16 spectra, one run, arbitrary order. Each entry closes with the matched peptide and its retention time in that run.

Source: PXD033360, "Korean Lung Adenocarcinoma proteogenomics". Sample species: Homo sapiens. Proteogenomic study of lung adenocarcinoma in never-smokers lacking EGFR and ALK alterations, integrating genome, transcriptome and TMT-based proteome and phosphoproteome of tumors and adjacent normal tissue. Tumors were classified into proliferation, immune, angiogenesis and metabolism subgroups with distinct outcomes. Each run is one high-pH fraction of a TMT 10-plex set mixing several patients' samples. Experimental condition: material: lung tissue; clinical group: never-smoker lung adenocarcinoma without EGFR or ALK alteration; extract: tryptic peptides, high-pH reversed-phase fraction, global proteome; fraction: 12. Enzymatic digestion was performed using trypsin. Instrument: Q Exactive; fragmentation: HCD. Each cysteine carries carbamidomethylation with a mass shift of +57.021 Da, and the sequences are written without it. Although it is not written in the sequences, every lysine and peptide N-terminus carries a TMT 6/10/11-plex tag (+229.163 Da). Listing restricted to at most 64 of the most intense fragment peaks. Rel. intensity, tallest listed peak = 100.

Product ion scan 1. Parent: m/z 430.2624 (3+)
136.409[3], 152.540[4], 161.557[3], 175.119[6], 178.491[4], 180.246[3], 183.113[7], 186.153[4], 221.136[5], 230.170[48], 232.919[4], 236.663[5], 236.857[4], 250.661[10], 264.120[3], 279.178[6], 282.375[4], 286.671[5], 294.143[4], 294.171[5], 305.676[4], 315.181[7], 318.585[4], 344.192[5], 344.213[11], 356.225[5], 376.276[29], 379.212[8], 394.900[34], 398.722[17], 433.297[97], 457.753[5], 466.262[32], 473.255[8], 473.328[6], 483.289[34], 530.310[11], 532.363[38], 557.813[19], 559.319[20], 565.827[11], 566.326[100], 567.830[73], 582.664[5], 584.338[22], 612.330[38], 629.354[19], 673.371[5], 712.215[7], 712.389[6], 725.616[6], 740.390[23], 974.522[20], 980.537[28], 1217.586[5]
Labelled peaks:
376.276	y(1) +K
433.297	y(2) +G
532.363	y(3) +V
344.213	b(1) +N
250.661	b(2)^2 +R
629.354	b(3) +E
315.181	b(3)^2
379.212	b(4)^2 +Q
483.289	b(2)-NH3
612.330	b(3)-NH3
740.390	b(4)-NH3
230.170	tag ion
Proposed peptide: NREQVGK, 98%
Eluted at 49.9 min

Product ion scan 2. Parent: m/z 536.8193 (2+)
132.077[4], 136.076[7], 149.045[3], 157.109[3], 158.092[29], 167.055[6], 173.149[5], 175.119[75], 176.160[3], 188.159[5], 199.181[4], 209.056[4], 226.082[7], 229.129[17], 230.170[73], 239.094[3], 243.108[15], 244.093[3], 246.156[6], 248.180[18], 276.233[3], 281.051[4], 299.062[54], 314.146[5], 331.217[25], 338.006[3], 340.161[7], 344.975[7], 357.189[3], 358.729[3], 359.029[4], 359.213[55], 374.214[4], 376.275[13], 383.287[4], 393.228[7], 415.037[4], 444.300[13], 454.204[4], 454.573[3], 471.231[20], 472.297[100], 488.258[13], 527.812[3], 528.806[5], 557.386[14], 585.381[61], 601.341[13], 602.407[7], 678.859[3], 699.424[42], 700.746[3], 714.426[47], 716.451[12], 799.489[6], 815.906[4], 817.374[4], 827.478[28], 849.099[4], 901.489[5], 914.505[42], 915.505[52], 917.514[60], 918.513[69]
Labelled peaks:
175.119	y(1) +R
246.156	y(2) +A
374.214	y(3) +Q
488.258	y(4) +N
601.341	y(5) +I
714.426	y(6) +L
359.213	b(1) +E
472.297	b(2) +L
585.381	b(3) +I
699.424	b(4) +N
827.478	b(5) +Q
157.109	y(1)-H2O
158.092	y(1)-NH3
229.129	y(2)-NH3
357.189	y(3)-NH3
471.231	y(4)-NH3
331.217	a(1)
444.300	a(2)
557.386	a(3)
799.489	a(5)
527.812	prec-H2O^2
243.108	internal-NQ
314.146	internal-NQA
230.170	tag ion
Proposed peptide: ELINQAR, 99%
Eluted at 78.5 min

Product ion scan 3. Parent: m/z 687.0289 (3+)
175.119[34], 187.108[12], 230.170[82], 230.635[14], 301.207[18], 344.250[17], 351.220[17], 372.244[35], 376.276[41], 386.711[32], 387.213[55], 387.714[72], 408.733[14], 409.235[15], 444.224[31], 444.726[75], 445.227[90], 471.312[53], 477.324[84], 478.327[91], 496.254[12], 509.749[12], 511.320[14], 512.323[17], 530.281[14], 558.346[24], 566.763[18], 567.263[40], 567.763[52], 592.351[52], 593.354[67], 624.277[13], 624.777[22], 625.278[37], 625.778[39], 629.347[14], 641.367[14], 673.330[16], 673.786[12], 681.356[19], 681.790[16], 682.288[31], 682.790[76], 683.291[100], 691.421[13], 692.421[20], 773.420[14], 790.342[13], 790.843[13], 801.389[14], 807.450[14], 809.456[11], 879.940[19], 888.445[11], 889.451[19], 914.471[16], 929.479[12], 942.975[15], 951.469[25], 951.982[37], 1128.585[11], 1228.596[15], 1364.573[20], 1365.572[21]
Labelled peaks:
175.119	y(1) +R
230.635	y(3)^2 +RE
530.281	y(8)^2
879.940	y(15)^2
301.207	b(1) +A
372.244	b(2) +A
471.312	b(3) +V
558.346	b(4) +S
1128.585	b(9)
673.330	y(5)-NH3
801.389	y(6)-NH3
914.471	y(7)-NH3
1228.596	y(10)-NH3
344.250	a(2)
681.356	prec-NH3^3
230.170	tag ion
Proposed peptide: AAVSQQGEQLQTERER, 99%
Eluted at 67.2 min

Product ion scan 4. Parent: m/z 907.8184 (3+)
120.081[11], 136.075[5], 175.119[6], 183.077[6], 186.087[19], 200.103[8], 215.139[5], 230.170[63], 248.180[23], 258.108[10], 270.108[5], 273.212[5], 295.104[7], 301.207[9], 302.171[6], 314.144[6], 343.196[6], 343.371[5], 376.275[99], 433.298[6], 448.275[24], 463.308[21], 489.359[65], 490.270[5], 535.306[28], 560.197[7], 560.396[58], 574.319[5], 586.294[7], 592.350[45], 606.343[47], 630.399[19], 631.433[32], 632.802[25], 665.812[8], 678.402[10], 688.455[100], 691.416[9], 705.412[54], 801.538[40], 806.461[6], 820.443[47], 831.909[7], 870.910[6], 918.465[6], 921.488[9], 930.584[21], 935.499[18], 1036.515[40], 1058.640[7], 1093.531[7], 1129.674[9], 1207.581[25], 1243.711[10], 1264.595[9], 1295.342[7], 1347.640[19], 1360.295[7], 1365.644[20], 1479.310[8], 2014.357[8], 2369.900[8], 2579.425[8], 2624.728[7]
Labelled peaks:
376.275	y(1) +K
489.359	y(2) +L
560.396	y(3) +A
631.433	y(4) +A
688.455	y(5) +G
801.538	y(6) +L
930.584	y(7) +E
1058.640	y(8) +Q
1129.674	y(9) +A
1243.711	y(10) +N
301.207	b(1) +A
448.275	b(2) +F
535.306	b(3) +S
606.343	b(4) +A
705.412	b(5) +V
820.443	b(6) +D
921.488	b(7) +T
1036.515	b(8) +D
1093.531	b(9) +G
1207.581	b(10) +N
1264.595	b(11) +G
1365.644	b(12) +T
1347.640	b(12)-H2O
273.212	a(1)
186.087	internal-NA
200.103	internal-AQ
215.139	internal-TI
258.108	internal-QE
314.144	internal-NAQ
120.081	imm F
230.170	tag ion
Proposed peptide: AFSAVDTDGNGTINAQELGAALK, 99%
Eluted at 154.6 min

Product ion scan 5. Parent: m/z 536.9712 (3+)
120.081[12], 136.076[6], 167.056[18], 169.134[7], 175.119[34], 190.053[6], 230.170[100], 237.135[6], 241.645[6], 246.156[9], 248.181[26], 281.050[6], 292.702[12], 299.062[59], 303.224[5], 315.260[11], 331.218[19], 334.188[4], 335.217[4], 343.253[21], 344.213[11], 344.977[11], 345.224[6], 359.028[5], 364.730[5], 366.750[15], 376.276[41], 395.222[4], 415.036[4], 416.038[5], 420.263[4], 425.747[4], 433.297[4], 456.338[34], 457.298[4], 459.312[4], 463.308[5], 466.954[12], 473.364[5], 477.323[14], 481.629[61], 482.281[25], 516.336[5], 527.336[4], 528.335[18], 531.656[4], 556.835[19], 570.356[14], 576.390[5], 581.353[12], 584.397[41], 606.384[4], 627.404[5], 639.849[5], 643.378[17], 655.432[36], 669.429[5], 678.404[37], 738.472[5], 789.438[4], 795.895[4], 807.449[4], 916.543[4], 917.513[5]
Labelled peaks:
175.119	y(1) +R
246.156	y(2) +A
345.224	y(3) +V
482.281	y(4) +H
241.645	y(4)^2
581.353	y(5) +V
678.404	y(6) +P
807.449	y(7) +E
343.253	b(1) +L
456.338	b(2) +L
584.397	b(3) +Q
655.432	b(4) +A
789.438	y(7)-H2O
395.222	y(7)-H2O^2
738.472	b(5)-CH4SO
315.260	a(1)
334.188	internal-PVH
230.170	tag ion
Proposed peptide: LLQAM(+15.99)EPVHVAR, 90%
Eluted at 98.4 min

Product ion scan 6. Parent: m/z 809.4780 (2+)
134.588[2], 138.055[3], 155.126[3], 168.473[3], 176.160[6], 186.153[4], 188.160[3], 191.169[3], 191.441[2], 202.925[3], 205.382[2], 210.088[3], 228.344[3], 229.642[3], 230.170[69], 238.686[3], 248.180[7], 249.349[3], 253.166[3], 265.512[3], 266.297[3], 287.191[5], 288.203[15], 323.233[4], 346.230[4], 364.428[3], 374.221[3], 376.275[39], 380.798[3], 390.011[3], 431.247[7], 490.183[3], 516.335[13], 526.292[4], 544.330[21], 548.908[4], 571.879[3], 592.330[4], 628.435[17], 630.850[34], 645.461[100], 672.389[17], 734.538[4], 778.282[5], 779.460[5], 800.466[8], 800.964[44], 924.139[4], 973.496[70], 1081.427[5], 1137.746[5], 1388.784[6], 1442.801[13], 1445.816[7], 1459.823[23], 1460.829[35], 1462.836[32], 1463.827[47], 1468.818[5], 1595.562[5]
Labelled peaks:
376.275	y(1) +K
645.461	y(3) +LR
287.191	b(1) +G
374.221	b(2) +S
431.247	b(3) +G
544.330	b(4) +I
672.389	b(5) +Q
973.496	b(7) +WD
628.435	y(3)-NH3
346.230	a(2)
516.335	a(4)
800.466	prec-H2O^2
800.964	prec-NH3^2
230.170	tag ion
Proposed peptide: GSGIQWDLRK, 98%
Eluted at 113.0 min

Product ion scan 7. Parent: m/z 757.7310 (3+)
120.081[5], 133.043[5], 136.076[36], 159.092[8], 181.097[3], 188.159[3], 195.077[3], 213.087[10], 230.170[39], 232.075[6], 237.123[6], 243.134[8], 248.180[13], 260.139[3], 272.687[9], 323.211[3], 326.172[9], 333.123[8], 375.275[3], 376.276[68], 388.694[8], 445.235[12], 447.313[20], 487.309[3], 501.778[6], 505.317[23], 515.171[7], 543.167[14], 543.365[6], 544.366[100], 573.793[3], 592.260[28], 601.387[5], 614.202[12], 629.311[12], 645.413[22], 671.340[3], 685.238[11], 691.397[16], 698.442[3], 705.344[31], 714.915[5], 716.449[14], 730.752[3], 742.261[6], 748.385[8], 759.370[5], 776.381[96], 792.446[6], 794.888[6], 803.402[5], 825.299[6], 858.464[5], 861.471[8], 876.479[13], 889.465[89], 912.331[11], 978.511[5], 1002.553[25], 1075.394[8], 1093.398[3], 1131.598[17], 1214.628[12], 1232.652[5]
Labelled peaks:
376.276	y(1) +K
447.313	y(2) +A
544.366	y(3) +P
272.687	y(3)^2
645.413	y(4) +T
323.211	y(4)^2
716.449	y(5) +A
876.479	y(6) +C
592.260	b(3) +SCD
705.344	b(4) +L
776.381	b(5) +A
889.465	b(6) +L
1002.553	b(7) +L
1131.598	b(8) +E
698.442	y(5)-H2O
858.464	y(6)-H2O
1214.628	b(9)-H2O
748.385	a(5)
861.471	a(6)
232.075	internal-CA
243.134	internal-LE
333.123	internal-CAT
133.043	imm C(cam)
136.076	imm Y
230.170	tag ion
Proposed peptide: SCDLALLETYCATPAK, 99%
Eluted at 149.0 min

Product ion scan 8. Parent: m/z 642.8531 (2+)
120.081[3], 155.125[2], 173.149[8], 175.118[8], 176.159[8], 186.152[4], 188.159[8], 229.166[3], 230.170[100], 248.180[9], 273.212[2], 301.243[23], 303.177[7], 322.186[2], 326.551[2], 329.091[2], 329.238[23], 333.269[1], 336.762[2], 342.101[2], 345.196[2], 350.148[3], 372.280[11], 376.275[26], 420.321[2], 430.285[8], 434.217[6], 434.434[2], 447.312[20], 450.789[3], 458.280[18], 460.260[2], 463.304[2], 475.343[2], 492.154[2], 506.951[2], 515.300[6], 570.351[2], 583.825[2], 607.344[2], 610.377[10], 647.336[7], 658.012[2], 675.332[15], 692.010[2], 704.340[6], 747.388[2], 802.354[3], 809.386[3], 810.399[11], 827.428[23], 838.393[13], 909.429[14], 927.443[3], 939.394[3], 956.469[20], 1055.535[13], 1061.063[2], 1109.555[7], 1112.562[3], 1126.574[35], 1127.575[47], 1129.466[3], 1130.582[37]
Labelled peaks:
376.275	y(1) +K
447.312	y(2) +A
610.377	y(3) +Y
827.428	y(5) +GC
956.469	y(6) +E
329.238	b(1) +V
458.280	b(2) +E
515.300	b(3) +G
675.332	b(4) +C
838.393	b(5) +Y
909.429	b(6) +A
810.399	y(5)-NH3
301.243	a(1)
430.285	a(2)
647.336	a(4)
230.170	tag ion
Proposed peptide: VEGCYAK, 99%
Eluted at 85.1 min

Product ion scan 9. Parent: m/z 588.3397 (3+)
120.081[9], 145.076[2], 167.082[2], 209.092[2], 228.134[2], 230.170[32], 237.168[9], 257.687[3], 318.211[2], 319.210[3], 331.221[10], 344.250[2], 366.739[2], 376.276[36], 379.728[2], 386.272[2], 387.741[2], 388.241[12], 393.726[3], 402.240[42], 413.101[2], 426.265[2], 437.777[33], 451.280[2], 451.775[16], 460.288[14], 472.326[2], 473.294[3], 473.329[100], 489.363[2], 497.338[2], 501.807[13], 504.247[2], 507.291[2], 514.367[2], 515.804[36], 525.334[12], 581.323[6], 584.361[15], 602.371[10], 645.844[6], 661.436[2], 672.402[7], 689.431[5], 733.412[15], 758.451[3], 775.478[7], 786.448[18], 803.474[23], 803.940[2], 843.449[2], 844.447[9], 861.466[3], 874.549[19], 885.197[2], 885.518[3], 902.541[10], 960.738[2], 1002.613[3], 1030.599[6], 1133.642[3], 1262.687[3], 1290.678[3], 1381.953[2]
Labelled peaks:
376.276	y(1) +K
473.329	y(2) +P
237.168	y(2)^2
602.371	y(3) +E
733.412	y(4) +M
861.466	y(5) +Q
386.272	b(1) +R
689.431	b(4) +GVF
803.474	b(5) +N
402.240	b(5)^2
902.541	b(6) +V
451.775	b(6)^2
1030.599	b(7) +Q
515.804	b(7)^2
581.323	b(8)^2 +M
1290.678	b(9) +E
645.844	b(9)^2
584.361	y(3)-H2O
844.447	y(5)-NH3
426.265	b(2)-NH3
525.334	b(3)-NH3
672.402	b(4)-NH3
786.448	b(5)-NH3
393.726	b(5)-NH3^2
885.518	b(6)-NH3
507.291	b(7)-NH3^2
514.367	a(3)
661.436	a(4)
775.478	a(5)
874.549	a(6)
1262.687	a(9)
228.134	internal-VQ
120.081	imm F
230.170	tag ion
Proposed peptide: RGVFNVQMEPK, 99%
Eluted at 109.0 min

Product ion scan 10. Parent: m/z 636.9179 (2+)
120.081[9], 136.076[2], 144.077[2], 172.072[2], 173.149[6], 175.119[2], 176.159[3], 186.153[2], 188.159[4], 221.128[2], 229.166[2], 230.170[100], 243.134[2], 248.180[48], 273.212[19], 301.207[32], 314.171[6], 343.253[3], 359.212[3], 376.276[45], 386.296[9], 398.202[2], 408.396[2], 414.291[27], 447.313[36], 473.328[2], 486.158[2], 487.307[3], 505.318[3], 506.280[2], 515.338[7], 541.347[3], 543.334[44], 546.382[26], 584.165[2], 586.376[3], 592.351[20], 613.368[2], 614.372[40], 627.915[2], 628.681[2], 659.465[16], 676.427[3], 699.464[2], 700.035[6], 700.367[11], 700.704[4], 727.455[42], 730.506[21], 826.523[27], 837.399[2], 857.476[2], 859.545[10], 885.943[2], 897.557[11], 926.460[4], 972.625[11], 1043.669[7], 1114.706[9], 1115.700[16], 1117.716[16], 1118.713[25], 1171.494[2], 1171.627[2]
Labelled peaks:
376.276	y(1) +K
447.313	y(2) +A
546.382	y(3) +V
659.465	y(4) +L
730.506	y(5) +A
859.545	y(6) +E
972.625	y(7) +L
301.207	b(1) +A
414.291	b(2) +L
543.334	b(3) +E
614.372	b(4) +A
727.455	b(5) +L
826.523	b(6) +V
897.557	b(7) +A
273.212	a(1)
386.296	a(2)
515.338	a(3)
586.376	a(4)
699.464	a(5)
627.915	prec-H2O^2
243.134	internal-LE
314.171	internal-LEA
230.170	tag ion
Proposed peptide: ALEALVAK, 99%
Eluted at 136.7 min

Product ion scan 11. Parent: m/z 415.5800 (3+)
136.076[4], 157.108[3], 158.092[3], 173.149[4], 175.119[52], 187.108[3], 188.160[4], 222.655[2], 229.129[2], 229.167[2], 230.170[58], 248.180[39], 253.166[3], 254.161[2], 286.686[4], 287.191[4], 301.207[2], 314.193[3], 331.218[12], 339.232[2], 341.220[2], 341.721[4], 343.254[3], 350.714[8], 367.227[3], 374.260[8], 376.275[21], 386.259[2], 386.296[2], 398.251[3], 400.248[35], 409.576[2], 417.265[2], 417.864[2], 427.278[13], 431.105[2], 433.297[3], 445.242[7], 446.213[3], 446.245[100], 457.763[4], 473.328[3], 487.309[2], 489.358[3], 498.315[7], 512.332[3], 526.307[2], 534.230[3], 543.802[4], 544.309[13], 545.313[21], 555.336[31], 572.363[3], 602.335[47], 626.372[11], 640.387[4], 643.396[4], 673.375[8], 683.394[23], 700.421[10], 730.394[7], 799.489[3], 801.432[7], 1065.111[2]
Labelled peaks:
175.119	y(1) +R
222.655	y(3)^2 +LR
572.363	y(5) +GA
286.686	y(5)^2
643.396	y(6) +A
700.421	y(7) +G
350.714	y(7)^2
799.489	y(8) +V
400.248	y(8)^2
457.763	y(9)^2 +D
331.218	b(1) +T
446.245	b(2) +D
545.313	b(3) +V
602.335	b(4) +G
673.375	b(5) +A
730.394	b(6) +G
801.432	b(7) +A
157.108	y(1)-H2O
158.092	y(1)-NH3
314.193	y(2)-NH3
427.278	y(3)-NH3
498.315	y(4)-NH3
555.336	y(5)-NH3
626.372	y(6)-NH3
683.394	y(7)-NH3
409.576	prec-H2O^3
398.251	internal-GALR
230.170	tag ion
Proposed peptide: TDVGAGALRR, 99%
Eluted at 67.9 min

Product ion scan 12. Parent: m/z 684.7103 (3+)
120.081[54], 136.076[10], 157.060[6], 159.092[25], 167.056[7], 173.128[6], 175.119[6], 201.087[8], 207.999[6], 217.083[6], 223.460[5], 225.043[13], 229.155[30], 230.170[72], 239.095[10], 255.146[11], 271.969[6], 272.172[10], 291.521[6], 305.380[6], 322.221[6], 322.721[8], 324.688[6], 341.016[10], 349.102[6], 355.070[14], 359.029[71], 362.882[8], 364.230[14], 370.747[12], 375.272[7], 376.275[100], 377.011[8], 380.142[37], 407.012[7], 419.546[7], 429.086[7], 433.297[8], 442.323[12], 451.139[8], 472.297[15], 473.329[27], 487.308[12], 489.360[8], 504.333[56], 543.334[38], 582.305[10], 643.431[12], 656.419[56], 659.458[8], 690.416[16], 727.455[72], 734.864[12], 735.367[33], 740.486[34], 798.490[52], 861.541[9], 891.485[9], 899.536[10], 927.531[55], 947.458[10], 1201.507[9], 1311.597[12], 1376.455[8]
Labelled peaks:
376.275	y(1) +K
504.333	y(2) +Q
690.416	y(3) +W
891.485	y(5) +SN
472.297	b(2) +LE
543.334	b(3) +A
656.419	b(4) +L
727.455	b(5) +A
798.490	b(6) +A
927.531	b(7) +E
487.308	y(2)-NH3
899.536	a(7)
201.087	internal-EA
120.081	imm F
159.092	imm W
230.170	tag ion
Proposed peptide: LEALAAEFSSNWQK, 99%
Eluted at 167.7 min

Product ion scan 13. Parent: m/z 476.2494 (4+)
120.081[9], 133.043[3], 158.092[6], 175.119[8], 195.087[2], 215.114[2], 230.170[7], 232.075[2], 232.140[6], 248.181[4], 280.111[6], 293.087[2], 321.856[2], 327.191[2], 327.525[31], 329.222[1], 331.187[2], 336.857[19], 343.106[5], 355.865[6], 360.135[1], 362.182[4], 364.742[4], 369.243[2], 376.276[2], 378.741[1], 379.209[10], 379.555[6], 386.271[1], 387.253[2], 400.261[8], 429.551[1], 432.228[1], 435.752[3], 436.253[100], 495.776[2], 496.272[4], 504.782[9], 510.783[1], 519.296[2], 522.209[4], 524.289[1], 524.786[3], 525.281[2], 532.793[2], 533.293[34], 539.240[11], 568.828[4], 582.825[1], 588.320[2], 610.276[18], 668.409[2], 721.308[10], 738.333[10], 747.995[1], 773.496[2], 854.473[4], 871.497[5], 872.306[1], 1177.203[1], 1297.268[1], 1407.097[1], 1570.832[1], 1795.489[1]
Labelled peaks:
175.119	y(1) +R
232.140	y(2) +G
379.209	y(3) +F
539.240	y(4) +C
610.276	y(5) +A
738.333	y(6) +Q
386.271	b(1) +R
378.741	b(4)^2 +LWA
871.497	b(5) +D
436.253	b(5)^2
504.782	b(6)^2 +H
336.857	b(6)^3
533.293	b(7)^2 +G
355.865	b(7)^3
582.825	b(8)^2 +V
158.092	y(1)-NH3
215.114	y(2)-NH3
362.182	y(3)-NH3
522.209	y(4)-NH3
721.308	y(6)-NH3
668.409	b(3)-NH3
854.473	b(5)-NH3
495.776	b(6)-H2O^2
496.272	b(6)-NH3^2
524.289	b(7)-H2O^2
195.087	internal-HG
232.075	internal-AC
360.135	internal-QAC
120.081	imm F
133.043	imm C(cam)
230.170	tag ion
Proposed peptide: RLWADHGVQACFGR, 99%
Eluted at 99.8 min

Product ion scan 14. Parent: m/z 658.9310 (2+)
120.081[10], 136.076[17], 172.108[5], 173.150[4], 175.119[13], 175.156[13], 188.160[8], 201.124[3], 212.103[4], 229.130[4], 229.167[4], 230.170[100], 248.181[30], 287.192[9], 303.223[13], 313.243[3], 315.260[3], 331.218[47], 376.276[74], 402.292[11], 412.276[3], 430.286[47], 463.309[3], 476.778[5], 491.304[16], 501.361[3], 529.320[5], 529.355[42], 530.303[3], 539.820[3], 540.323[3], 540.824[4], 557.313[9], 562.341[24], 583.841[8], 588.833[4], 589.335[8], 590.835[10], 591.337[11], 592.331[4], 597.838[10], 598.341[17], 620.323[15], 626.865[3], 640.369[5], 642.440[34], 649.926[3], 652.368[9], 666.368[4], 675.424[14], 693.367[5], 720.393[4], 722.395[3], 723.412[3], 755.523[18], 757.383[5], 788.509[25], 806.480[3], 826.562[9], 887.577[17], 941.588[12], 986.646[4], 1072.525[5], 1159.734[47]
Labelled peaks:
376.276	y(1) +K
491.304	y(2) +D
562.341	y(3) +A
675.424	y(4) +L
788.509	y(5) +L
887.577	y(6) +V
986.646	y(7) +V
331.218	b(1) +T
430.286	b(2) +V
529.355	b(3) +V
642.440	b(4) +L
755.523	b(5) +L
826.562	b(6) +A
941.588	b(7) +D
412.276	b(2)-H2O
303.223	a(1)
402.292	a(2)
501.361	a(3)
649.926	prec-H2O^2
230.170	tag ion
Proposed peptide: TVVLLADK, 99%
Eluted at 132.0 min

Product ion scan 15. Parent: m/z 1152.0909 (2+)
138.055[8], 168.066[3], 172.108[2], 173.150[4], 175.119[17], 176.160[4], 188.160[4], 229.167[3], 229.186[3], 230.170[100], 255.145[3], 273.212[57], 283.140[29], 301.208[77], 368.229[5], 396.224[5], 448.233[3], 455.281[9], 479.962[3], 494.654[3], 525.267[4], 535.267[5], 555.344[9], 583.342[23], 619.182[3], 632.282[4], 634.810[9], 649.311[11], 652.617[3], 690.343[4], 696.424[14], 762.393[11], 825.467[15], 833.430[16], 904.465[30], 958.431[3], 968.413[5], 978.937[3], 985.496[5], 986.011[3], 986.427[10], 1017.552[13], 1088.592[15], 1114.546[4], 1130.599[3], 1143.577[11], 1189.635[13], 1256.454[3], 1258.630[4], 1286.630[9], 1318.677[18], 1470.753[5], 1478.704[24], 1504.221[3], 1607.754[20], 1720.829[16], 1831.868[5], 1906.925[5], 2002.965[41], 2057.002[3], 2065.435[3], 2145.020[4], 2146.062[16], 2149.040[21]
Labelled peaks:
175.119	y(1) +R
448.233	y(3) +CL
535.267	y(4) +S
649.311	y(5) +N
762.393	y(6) +L
833.430	y(7) +A
904.465	y(8) +A
1017.552	y(9) +I
1088.592	y(10) +A
1189.635	y(11) +T
1318.677	y(12) +E
1478.704	y(13) +C
1607.754	y(14) +E
1720.829	y(15) +L
2002.965	y(18) +PGQ
301.208	b(1) +A
455.281	b(3) +PG
583.342	b(4) +Q
696.424	b(5) +L
825.467	b(6) +E
985.496	b(7) +C
1114.546	b(8) +E
1286.630	b(10) +TA
1470.753	b(12) +IA
632.282	y(5)-NH3
1831.868	y(16)-NH3
273.212	a(1)
555.344	a(4)
1258.630	a(10)
1143.577	prec-NH3^2
283.140	internal-PGQ
396.224	internal-PGQL
525.267	internal-PGQLE
230.170	tag ion
Proposed peptide: APGQLECETAIAALNSCLR, 99%
Eluted at 151.8 min

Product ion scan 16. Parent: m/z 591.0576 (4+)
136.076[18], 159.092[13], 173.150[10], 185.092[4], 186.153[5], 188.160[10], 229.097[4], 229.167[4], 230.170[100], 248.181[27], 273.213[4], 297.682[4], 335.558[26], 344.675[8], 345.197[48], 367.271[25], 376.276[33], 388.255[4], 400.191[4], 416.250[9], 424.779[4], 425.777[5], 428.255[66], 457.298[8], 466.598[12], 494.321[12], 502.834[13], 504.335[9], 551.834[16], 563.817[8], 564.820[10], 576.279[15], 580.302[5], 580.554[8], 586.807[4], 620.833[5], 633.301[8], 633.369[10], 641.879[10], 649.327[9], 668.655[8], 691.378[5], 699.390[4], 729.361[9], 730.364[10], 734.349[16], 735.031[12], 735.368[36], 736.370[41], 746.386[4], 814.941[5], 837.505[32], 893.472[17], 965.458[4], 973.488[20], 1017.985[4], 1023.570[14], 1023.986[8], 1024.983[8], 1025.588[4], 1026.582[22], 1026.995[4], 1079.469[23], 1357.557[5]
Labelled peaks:
376.276	y(1) +K
367.271	y(2)^2 +K
424.779	y(3)^2 +D
502.834	y(4)^2 +R
335.558	y(4)^3
641.879	y(6)^2 +YD
428.255	y(6)^3
699.390	y(7)^2 +D
466.598	y(7)^3
893.472	y(11)^2
973.488	y(12)^2 +C
649.327	y(12)^3
416.250	b(1) +W
576.279	b(2) +C
633.301	b(3) +G
734.349	b(4) +T
1079.469	b(7) +TED
1357.557	b(9) +YD
494.321	y(4)-NH3^2
551.834	y(5)-NH3^2
633.369	y(6)-NH3^2
388.255	a(1)
586.807	prec-NH3^4
136.076	imm Y
159.092	imm W
230.170	tag ion
Proposed peptide: WCGTTEDYDRDKK, 99%
Eluted at 90.2 min